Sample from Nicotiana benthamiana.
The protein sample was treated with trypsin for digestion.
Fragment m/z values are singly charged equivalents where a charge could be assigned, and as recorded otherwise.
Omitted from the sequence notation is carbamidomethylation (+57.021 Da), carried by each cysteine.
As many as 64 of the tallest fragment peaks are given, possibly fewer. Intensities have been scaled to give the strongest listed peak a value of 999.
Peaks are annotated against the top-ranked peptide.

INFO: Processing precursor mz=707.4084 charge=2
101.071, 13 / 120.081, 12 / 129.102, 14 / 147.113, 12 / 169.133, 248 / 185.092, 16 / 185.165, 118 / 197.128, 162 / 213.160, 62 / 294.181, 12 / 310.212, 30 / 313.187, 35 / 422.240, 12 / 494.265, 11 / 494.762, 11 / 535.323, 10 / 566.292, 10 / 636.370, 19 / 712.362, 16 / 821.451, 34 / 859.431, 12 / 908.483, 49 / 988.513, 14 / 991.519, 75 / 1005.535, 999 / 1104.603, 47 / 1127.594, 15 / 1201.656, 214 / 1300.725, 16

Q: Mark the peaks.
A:
mz,ion
147.11,y1
294.18,y2
422.24,y3
535.32,y4
636.37,y5
821.45,y7
908.48,y8
1005.54,y9
1104.60,y10
1201.66,y11
1300.73,y12
213.16,b2
310.21,b3
129.10,y1-H2O
988.51,y9-NH3
494.27,y9-H2O++
494.76,y9-NH3++
185.17,a2
169.13,VP-CO internal
185.09,PS internal
197.13,VP internal
566.29,PVPSNA internal
101.07,immonium Q
120.08,immonium F

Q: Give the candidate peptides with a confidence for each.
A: IVPVPSNATLQFK
Match probability: 99%
Lower-ranked matches: n/a

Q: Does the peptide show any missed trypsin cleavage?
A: No, none.

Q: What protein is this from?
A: DNA (cytosine-5-)-methyltransferase (cmt3b, X5JTY0, Nicotiana sylvestris), residues 274 to 286; it is shared, with other genes numbering 2.

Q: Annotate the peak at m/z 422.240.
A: At m/z 422.240: y3, corresponding to the last 3 residues (QFK), charge 1+.

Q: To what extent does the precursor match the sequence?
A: A theoretical m/z of 707.4087 puts the error at -0.4 ppm.